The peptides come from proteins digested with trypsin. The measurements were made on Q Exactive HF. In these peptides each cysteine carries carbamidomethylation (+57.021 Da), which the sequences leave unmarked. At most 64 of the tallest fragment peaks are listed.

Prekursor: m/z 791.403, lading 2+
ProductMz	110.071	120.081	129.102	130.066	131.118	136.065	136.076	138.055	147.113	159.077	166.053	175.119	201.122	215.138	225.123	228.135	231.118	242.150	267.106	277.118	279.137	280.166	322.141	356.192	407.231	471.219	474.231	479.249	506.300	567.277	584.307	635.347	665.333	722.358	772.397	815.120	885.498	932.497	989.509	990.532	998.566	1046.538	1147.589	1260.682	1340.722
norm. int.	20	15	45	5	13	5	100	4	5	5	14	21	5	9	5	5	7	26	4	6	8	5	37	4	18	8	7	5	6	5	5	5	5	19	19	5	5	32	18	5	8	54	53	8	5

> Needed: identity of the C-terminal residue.
Arginine (R).

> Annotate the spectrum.
- 175.12: y(1)
- 665.33: y(5)
- 722.36: y(6)
- 932.50: y(8)
- 989.51: y(9)
- 1046.54: y(10)
- 1147.59: y(11)
- 1260.68: y(12)
- 159.08: b(2)
- 322.14: b(3)
- 215.14: internal-LT
- 120.08: immonium F
- 136.08: immonium Y

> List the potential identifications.
TGYLTGGPLGSQQFR
Estimated probability: 99%
Alternatives: none close